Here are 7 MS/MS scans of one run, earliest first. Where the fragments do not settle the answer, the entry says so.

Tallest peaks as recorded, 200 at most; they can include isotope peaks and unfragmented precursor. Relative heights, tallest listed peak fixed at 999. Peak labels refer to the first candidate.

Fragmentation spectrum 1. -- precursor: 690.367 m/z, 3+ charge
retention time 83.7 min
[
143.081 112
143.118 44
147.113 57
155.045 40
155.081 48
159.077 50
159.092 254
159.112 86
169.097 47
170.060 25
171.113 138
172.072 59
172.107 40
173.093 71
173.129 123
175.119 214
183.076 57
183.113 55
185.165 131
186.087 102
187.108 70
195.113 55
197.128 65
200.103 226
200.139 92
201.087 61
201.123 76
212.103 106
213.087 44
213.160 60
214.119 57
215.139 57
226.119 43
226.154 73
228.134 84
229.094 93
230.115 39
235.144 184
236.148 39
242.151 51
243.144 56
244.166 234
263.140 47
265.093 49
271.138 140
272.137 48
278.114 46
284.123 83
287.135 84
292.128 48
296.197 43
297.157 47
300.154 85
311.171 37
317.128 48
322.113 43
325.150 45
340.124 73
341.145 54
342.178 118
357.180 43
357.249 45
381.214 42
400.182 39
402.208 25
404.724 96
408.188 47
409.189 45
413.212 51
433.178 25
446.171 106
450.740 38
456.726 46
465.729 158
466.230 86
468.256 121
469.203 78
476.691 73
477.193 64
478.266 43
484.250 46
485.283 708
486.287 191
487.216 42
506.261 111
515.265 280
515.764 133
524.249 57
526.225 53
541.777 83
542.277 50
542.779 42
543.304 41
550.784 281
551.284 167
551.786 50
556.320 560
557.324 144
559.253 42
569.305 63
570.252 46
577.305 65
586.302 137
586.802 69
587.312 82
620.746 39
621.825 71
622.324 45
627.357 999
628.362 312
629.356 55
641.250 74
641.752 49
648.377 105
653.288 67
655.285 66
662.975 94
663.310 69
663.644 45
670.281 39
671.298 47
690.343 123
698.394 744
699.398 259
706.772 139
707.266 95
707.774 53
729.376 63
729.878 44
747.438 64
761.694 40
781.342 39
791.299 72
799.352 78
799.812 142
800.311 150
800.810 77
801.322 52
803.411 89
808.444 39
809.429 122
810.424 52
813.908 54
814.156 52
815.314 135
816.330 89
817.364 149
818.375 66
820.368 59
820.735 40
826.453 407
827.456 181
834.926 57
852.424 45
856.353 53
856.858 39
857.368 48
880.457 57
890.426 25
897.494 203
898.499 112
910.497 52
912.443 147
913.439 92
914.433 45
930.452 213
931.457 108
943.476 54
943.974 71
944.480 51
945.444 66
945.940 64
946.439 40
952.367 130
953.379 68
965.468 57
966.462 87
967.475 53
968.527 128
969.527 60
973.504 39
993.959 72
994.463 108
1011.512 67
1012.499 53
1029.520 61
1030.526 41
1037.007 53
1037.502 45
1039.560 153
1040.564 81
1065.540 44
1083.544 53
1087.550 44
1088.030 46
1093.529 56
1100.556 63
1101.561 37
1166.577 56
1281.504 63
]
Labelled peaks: y1 +R 175.119 | y4 +PVN 485.283 | y4++ 243.144 | y5 +A 556.320 | y6 +A 627.357 | y7 +A 698.394 | y8 +Q 826.453 | y9 +A 897.494 | y10 +A 968.527 | y11 +A 1039.560 | b2 +EA 201.087 | b5 +TGQ 487.216 | b8 +TTQ 817.364 | b9 +L 930.452 | b10 +V 1029.520 | b11 +A 1100.556 | y2-NH3 272.137 | y4-NH3 468.256 | y8-NH3 809.429 | y9-NH3 880.457 | b2-H2O 183.076 | b3-H2O 284.123 | b4-H2O 341.145 | b5-H2O 469.203 | b6-H2O 570.252 | b7-H2O 671.298 | b8-H2O 799.352 | b9-H2O 912.443 | b10-H2O 1011.512 | b10-NH3 1012.499 | a2 173.093 | AA internal 143.081 | VA-CO internal 143.118 | TG internal 159.077 | AP internal 169.097 | VA internal 171.113 | AQ-CO internal 172.107 | LV-CO internal 185.165 | GQ internal 186.087 | PV internal 197.128 | AQ internal 200.103 | QT-H2O internal 212.103 | LV internal 213.160 | VN internal 214.119 | QT internal 230.115 | QL internal 242.151 | AAQ internal 271.138 | TGQ internal 287.135 | PVN internal 311.171 | AAAQ internal 342.178 | y4 isotope 486.287 | y5 isotope 557.324 | y6 isotope 628.362 | y7 isotope 699.398 | b8 isotope 818.375 | y8 isotope 827.456 | y9 isotope 898.499 | b9-H2O isotope 913.439 | b9 isotope 931.457 | y10 isotope 969.527 | b10 isotope 1030.526 | y11 isotope 1040.564 | b11 isotope 1101.561
Possible peptides:
  EATGQTTQLVAAAQAAAPVNR selected as M+1 (confidence 99%)
Intensity explained: 49%
Observed mass: 2068.079 Da (M+1 peak)

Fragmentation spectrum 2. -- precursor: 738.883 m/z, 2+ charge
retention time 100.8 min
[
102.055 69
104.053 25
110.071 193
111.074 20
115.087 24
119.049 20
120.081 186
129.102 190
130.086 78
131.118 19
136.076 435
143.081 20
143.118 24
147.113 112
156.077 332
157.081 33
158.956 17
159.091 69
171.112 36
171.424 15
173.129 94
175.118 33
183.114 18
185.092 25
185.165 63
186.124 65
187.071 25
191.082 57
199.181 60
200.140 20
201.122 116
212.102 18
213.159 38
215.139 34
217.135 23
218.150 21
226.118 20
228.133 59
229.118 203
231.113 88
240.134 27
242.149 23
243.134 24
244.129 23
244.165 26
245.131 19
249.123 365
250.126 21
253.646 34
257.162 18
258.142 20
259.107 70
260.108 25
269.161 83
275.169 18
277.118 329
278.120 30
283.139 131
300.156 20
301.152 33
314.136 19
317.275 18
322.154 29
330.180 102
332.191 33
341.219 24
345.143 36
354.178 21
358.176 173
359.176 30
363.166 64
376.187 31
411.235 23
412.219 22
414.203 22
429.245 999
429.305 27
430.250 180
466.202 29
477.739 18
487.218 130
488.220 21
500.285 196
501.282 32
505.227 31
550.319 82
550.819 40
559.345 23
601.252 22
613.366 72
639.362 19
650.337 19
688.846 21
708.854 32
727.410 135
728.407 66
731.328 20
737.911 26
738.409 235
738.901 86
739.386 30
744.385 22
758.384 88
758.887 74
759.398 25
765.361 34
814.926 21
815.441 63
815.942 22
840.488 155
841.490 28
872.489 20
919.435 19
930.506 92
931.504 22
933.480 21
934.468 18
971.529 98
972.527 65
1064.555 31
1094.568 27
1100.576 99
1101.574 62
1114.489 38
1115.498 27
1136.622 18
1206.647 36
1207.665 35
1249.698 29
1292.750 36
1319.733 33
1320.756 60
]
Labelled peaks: y1 +K 147.113 | y2 +Q 275.169 | y3 +G 332.191 | y4 +P 429.245 | y5 +A 500.285 | y6 +L 613.366 | y7 +N 727.410 | y8 +L 840.488 | y9 +M 971.529 | y10 +E 1100.576 | b2 +EF 277.118 | b3 +V 376.187 | b4 +E 505.227 | y1-H2O 129.102 | y1-NH3 130.086 | y2-H2O 257.162 | y2-NH3 258.142 | y4-H2O 411.235 | y4-NH3 412.219 | b2-H2O 259.107 | b3-H2O 358.176 | b4-H2O 487.218 | a1 102.055 | a2 249.123 | LN-CO internal 200.140 | VE-CO internal 201.122 | ML-CO internal 217.135 | APG internal 226.118 | LN internal 228.133 | VE internal 229.118 | ML internal 245.131 | PGQ internal 283.139 | LNL internal 341.219 | APGQ internal 354.178 | MLN internal 359.176 | EMLN internal 488.220 | immonium M 104.053 | immonium F 120.081 | a2 isotope 250.126 | b2-H2O isotope 260.108 | b2 isotope 278.120 | y4 isotope 430.250 | y7 isotope 728.407 | y8 isotope 841.490 | y9 isotope 972.527 | y10 isotope 1101.574
Possible peptides:
  EFVEMLNLAPGQK selected as M+1 (confidence 99%)
Intensity explained: 54%
Observed mass: 1475.751 Da (M+1 peak)

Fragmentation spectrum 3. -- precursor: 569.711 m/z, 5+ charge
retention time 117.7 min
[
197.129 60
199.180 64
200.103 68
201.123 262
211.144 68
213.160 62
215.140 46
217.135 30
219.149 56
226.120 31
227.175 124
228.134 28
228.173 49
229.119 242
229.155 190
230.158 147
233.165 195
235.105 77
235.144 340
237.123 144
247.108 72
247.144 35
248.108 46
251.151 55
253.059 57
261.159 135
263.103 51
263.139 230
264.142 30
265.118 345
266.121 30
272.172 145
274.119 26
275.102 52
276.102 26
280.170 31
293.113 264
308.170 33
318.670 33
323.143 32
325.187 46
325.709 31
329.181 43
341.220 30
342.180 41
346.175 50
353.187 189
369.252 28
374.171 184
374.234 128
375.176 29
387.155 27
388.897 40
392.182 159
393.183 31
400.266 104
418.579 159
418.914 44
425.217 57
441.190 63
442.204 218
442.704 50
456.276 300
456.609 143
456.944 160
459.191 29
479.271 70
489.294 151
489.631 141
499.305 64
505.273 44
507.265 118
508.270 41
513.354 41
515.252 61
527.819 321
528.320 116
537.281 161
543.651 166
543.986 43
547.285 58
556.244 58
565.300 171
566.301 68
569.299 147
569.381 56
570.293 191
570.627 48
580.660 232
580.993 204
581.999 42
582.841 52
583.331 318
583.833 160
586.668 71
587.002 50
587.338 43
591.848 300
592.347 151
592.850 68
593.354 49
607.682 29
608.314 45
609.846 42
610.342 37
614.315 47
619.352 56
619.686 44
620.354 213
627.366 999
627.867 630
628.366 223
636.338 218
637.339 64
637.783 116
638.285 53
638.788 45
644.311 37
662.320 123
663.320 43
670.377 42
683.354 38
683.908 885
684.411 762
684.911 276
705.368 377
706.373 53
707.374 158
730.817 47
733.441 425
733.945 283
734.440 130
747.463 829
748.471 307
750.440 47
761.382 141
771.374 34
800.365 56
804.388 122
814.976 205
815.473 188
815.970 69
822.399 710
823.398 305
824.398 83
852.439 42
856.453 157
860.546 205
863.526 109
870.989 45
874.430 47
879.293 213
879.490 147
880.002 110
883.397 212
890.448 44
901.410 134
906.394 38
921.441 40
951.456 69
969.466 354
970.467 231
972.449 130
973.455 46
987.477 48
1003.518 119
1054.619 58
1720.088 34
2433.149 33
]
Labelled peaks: y2 +PR 272.172 | y3 +K 400.266 | y4 +L 513.354 | y5++ +H 325.709 | y6 +P 747.463 | y6++ 374.234 | y7 +L 860.546 | y8++ +H 499.305 | y9 +G 1054.619 | y9++ 527.819 | y10++ +Q 591.848 | y11++ +A 627.366 | y11+++ 418.579 | y12++ +L 683.908 | y12+++ 456.276 | y13++ +V 733.441 | y13+++ 489.294 | y14++ +Y 814.976 | y14+++ 543.651 | y15++ +E 879.490 | y15+++ 586.668 | b9 987.477 | y10-NH3++ 583.331 | y15-NH3++ 870.989 | b5-H2O 565.300 | b6-H2O 636.338 | b6-H2O++ 318.670 | b7-H2O 707.374 | b8-H2O 822.399 | b9-H2O 969.466 | PV internal 197.129 | AQ internal 200.103 | VE-CO internal 201.123 | LP internal 211.144 | VL internal 213.160 | FV-CO internal 219.149 | VE internal 229.119 | DF-CO internal 235.105 | YV-CO internal 235.144 | FV internal 247.144 | HL internal 251.151 | DF internal 263.103 | YV internal 263.139 | EY-CO internal 265.118 | EY-H2O internal 275.102 | EY internal 293.113 | GHL internal 308.170 | KEA internal 329.181 | VEY-H2O internal 374.171 | VEY internal 392.182 | YV internal isotope 264.142 | EY-CO internal isotope 266.121 | VEY-H2O internal isotope 375.176 | VEY internal isotope 393.183 | y11+++ isotope 418.914 | y12+++ isotope 456.609 | y12+++ 2nd isotope 456.944 | y13+++ isotope 489.631 | y9++ isotope 528.320 | y14+++ isotope 543.986 | b5-H2O isotope 566.301 | y10-NH3++ isotope 583.833 | y15+++ isotope 587.002 | y15+++ 2nd isotope 587.338 | y10++ isotope 592.347 | y10++ 2nd isotope 592.850 | y10++ 3rd isotope 593.354 | y11++ isotope 627.867 | y11++ 2nd isotope 628.366 | b6-H2O isotope 637.339 | y12++ isotope 684.411 | y12++ 2nd isotope 684.911 | y13++ isotope 733.945 | y13++ 2nd isotope 734.440 | y6 isotope 748.471 | y14++ isotope 815.473 | y14++ 2nd isotope 815.970 | b8-H2O isotope 823.398 | b8-H2O 2nd isotope 824.398 | b9-H2O isotope 970.467
Possible peptides:
  EPVKEAADFVEYVLAQGHLPHLKPR selected as M+1 (confidence 99%)
Intensity explained: 68%
Observed mass: 2843.519 Da (M+1 peak)

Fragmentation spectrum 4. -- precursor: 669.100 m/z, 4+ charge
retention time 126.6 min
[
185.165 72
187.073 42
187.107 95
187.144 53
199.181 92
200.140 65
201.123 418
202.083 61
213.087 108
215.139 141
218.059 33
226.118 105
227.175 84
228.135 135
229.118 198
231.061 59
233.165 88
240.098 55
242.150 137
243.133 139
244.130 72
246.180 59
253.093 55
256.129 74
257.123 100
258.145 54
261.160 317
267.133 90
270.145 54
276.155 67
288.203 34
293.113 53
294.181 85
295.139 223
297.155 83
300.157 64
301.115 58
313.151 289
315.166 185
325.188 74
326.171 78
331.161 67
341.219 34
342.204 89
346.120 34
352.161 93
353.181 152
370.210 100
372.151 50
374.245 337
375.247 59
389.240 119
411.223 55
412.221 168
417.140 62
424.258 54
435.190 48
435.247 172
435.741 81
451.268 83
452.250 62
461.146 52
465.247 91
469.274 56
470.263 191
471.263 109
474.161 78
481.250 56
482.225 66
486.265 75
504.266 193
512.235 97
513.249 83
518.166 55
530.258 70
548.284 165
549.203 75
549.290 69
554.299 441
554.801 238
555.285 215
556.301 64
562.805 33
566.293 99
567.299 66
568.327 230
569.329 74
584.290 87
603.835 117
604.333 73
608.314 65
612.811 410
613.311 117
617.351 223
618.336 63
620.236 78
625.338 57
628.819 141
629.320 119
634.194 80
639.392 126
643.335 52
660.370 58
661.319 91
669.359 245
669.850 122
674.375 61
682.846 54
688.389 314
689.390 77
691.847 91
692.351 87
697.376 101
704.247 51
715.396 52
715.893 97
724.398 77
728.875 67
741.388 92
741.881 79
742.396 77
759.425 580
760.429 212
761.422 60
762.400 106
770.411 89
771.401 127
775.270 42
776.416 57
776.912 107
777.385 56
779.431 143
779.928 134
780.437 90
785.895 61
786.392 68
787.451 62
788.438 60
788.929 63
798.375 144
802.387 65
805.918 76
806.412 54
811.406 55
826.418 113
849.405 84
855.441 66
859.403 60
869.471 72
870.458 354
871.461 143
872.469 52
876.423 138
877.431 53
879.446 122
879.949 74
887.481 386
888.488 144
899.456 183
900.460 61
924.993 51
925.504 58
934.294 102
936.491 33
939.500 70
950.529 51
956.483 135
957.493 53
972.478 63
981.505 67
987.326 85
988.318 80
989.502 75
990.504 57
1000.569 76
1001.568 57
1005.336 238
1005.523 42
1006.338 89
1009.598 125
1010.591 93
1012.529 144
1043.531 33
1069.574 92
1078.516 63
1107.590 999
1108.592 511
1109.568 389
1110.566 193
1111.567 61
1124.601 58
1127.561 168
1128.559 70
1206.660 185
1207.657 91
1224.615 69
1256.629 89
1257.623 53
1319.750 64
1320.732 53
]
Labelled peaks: y2 +VK 246.180 | y6 661.319 | y6++ 331.161 | y7 +H 798.375 | y10 +PTI 1109.568 | y10++ 555.285 | y11 +F 1256.629 | y11++ 628.819 | y13++ +SI 728.875 | y14++ +N 785.895 | b2 +DK 244.130 | b7 876.423 | b8 +I 989.502 | y14-NH3++ 777.385 | b2-H2O 226.118 | b7-NH3 859.403 | b8-NH3 972.478 | b11-H2O++ 643.335 | y11++ isotope 629.320 | y14++ isotope 786.392 | b7 isotope 877.431 | b8 isotope 990.504 | y10 isotope 1110.566 | y10 2nd isotope 1111.567 | y11 isotope 1257.623
Possible peptides:
  DKNLYQNIINSIFPTIHGNDEVK selected as M+1 (confidence 70%)
  DKNLYQNIIN[+0.9840]SIFPTIHGNDEVK (confidence 20%)
Deamidation and a 13C precursor both add about 1 Da.
Observed mass: 2672.371 Da (M+1 peak)

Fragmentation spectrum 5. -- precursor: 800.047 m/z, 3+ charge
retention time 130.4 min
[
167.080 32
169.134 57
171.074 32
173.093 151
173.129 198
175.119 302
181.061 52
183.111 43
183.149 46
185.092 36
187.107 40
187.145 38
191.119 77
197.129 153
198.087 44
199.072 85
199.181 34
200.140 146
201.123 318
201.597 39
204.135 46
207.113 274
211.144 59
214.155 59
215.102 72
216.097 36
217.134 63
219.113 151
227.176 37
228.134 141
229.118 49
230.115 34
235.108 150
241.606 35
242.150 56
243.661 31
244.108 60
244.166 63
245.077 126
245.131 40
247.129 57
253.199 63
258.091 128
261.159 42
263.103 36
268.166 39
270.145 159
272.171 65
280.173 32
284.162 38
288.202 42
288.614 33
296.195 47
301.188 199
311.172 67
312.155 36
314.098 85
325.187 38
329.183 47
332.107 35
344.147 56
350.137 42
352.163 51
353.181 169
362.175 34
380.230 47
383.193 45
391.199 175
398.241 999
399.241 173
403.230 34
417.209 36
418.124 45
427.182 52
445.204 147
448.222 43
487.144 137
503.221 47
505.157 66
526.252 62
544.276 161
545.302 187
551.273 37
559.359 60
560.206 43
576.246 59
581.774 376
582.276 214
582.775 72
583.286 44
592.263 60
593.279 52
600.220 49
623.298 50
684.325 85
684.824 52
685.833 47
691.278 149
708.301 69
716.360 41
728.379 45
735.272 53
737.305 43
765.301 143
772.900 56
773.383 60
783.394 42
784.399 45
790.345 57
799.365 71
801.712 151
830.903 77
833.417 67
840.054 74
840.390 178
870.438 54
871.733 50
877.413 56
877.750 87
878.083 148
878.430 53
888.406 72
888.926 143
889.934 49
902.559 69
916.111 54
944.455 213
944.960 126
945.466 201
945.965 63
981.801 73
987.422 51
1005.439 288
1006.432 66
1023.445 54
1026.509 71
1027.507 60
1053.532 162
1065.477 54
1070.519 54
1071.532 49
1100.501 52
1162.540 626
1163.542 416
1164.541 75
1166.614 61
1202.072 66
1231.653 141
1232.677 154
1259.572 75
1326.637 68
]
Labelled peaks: y2 +GK 204.135 | y3 +P 301.188 | y4 +P 398.241 | y10 1162.540 | y10++ 581.774 | b2 +QL 242.150 | b5 +GYM 593.279 | b6 +D 708.301 | b9 +VES 1023.445 | y2-NH3 187.107 | y3-NH3 284.162 | y4-H2O 380.230 | b5-NH3 576.246 | b6-NH3 691.278 | b7-NH3 790.345 | b9-H2O 1005.439 | a2 214.155 | DVE internal 344.147 | PC[+57.0215]C[+57.0215] internal 418.124 | PC[+57.0215]C[+57.0215]S internal 505.157 | y4 isotope 399.241 | y10++ isotope 582.276 | y10++ 2nd isotope 582.775 | y10 isotope 1163.542 | y10 2nd isotope 1164.541
Possible peptides:
  QLGYMDVESLVPC[+57.0215]C[+57.0215]SIFPPGK selected as M+1 (confidence 99%)
Intensity explained: 30%
Observed mass: 2397.119 Da (M+1 peak)

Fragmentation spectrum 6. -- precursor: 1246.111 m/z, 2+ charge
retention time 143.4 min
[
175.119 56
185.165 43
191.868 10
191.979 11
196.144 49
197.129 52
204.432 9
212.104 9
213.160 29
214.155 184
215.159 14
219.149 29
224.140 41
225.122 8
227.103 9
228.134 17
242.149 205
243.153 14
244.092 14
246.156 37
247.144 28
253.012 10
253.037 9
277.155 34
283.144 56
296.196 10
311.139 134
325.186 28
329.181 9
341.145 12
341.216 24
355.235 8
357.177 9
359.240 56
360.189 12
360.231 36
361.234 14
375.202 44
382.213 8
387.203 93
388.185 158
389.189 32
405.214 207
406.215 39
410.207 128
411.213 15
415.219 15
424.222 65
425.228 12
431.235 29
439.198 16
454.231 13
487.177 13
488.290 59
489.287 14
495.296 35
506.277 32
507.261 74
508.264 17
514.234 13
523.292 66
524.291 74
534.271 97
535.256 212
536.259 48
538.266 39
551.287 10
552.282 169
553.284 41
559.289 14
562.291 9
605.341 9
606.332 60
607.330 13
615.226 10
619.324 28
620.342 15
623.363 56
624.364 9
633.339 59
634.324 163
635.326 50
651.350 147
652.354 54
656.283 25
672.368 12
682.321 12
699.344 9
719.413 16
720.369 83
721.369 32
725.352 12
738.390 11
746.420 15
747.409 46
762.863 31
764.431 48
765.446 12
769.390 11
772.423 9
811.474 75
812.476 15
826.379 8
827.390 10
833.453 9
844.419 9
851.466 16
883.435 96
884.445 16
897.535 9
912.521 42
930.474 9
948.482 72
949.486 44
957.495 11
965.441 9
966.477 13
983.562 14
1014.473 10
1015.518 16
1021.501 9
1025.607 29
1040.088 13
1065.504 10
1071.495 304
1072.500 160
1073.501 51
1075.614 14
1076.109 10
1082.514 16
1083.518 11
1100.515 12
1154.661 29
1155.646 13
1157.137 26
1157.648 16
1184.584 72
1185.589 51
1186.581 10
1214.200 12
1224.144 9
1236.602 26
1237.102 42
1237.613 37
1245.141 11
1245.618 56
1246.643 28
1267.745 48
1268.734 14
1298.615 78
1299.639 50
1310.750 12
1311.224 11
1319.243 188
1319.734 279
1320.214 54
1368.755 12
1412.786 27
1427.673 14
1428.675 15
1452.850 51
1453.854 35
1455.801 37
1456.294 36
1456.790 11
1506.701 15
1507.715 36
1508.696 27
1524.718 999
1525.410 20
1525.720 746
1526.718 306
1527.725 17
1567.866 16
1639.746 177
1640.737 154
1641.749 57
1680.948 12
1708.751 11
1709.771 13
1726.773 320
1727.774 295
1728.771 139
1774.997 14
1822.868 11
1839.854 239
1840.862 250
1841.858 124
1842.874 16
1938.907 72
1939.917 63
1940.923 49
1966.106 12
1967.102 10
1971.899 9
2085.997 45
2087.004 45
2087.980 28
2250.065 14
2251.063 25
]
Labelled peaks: y1 +R 175.119 | y2 +A 246.156 | y3 +L 359.240 | y5 +ME 619.324 | y6 +T 720.369 | y7 +Y 883.435 | y8 +M 1014.473 | y9 +G 1071.495 | y10 +I 1184.584 | y11 +N 1298.615 | y12 +E 1427.673 | y13 +P 1524.718 | y13++ 762.863 | y14 +D 1639.746 | y15 +S 1726.773 | y16 +L 1839.854 | y18 +FV 2085.997 | b2 +QI 242.149 | b3 +Y 405.214 | b4 +F 552.282 | b5 +V 651.350 | b6 +L 764.431 | b7 +S 851.466 | y13-H2O 1506.701 | b2-H2O 224.140 | b2-NH3 225.122 | b3-H2O 387.203 | b3-NH3 388.185 | b4-H2O 534.271 | b4-NH3 535.256 | b5-H2O 633.339 | b5-NH3 634.324 | b6-H2O 746.420 | b6-NH3 747.409 | b7-H2O 833.453 | b8-H2O 948.482 | a2 214.155 | p-H2O++ 1236.602 | VL-CO internal 185.165 | VL internal 213.160 | FV-CO internal 219.149 | PE internal 227.103 | NI internal 228.134 | EN internal 244.092 | FV internal 247.144 | IY internal 277.155 | YF-CO internal 283.144 | YF internal 311.139 | PEN internal 341.145 | ENI internal 357.177 | FVL internal 360.231 | YFV internal 410.207 | VLSD internal 415.219 | IYF internal 424.222 | PENI internal 454.231 | IYFV internal 523.292 | a2 isotope 215.159 | b2 isotope 243.153 | FVL internal isotope 361.234 | b3-NH3 isotope 389.189 | b3 isotope 406.215 | YFV internal isotope 411.213 | IYF internal isotope 425.228 | IYFV internal isotope 524.291 | b4-NH3 isotope 536.259 | b4 isotope 553.284 | b5-NH3 isotope 635.326 | b5 isotope 652.354 | y6 isotope 721.369 | y7 isotope 884.445 | b8-H2O isotope 949.486 | y9 isotope 1072.500 | y9 2nd isotope 1073.501 | y10 isotope 1185.589 | p-H2O++ isotope 1237.102 | p-H2O++ 2nd isotope 1237.613 | y12 isotope 1428.675 | y13-H2O isotope 1507.715 | y13 isotope 1525.720 | y13 2nd isotope 1526.718 | y13 3rd isotope 1527.725 | y14 isotope 1640.737 | y14 2nd isotope 1641.749 | y15 isotope 1727.774 | y15 2nd isotope 1728.771 | y16 isotope 1840.862 | y16 2nd isotope 1841.858 | y16 3rd isotope 1842.874 | y18 isotope 2087.004
Possible peptides:
  QIYFVLSDPENIGMYTMELAR selected as M+1 (confidence 99%)
Intensity explained: 75%
Observed mass: 2490.207 Da (M+1 peak)

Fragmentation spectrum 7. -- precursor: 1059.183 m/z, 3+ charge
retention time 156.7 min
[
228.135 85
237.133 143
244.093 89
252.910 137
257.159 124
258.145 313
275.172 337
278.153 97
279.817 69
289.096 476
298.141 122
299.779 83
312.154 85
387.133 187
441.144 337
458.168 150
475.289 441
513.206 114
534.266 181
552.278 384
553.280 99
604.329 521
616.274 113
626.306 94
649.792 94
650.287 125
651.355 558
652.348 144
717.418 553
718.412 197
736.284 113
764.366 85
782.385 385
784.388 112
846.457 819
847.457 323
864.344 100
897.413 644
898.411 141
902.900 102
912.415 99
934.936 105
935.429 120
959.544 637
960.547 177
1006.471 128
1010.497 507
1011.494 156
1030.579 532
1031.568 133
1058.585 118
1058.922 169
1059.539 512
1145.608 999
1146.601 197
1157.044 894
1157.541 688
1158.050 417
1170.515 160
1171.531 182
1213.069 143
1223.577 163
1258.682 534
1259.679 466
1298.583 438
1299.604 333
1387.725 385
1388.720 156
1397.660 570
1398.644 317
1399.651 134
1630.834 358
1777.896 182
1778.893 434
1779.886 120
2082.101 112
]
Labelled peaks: y2 +QK 275.172 | y4 +TV 475.289 | y5 +E 604.329 | y6 +I 717.418 | y7 +E 846.457 | y8 +L 959.544 | y9 +A 1030.579 | y10 +D 1145.608 | y11 +L 1258.682 | y12 +E 1387.725 | y14 +DQ 1630.834 | y15 +F 1777.896 | b2 +VH 237.133 | b5 +ESV 552.278 | b6 +V 651.355 | b7 +M 782.385 | b8 +D 897.413 | b9 +L 1010.497 | b10 +C[+57.0215] 1170.515 | b11 +Q 1298.583 | b11++ 649.792 | b12 +V 1397.660 | y2-H2O 257.159 | y2-NH3 258.145 | b5-H2O 534.266 | b7-H2O 764.366 | b17-H2O++ 1006.471 | QV internal 228.135 | DQ internal 244.093 | C[+57.0215]Q internal 289.096 | b5 isotope 553.280 | y7 isotope 847.457 | b8 isotope 898.411 | y8 isotope 960.547 | b9 isotope 1011.494 | y11 isotope 1259.679 | y12 isotope 1388.720 | y15 isotope 1778.893 | y15 2nd isotope 1779.886
Possible peptides:
  VHESVVMDLC[+57.0215]QVFDQELDALEIETVQK selected as M+1 (confidence 99%)
Intensity explained: 65%
Observed mass: 3174.527 Da (M+1 peak)

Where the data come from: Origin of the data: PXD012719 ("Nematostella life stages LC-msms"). The sample originates from Nematostella vectensis. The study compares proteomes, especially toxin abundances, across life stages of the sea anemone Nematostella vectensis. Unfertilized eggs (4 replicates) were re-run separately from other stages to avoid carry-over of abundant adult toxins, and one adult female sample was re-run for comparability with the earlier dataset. Digested with trypsin. The spectra come from Q Exactive, and fragmentation was by HCD.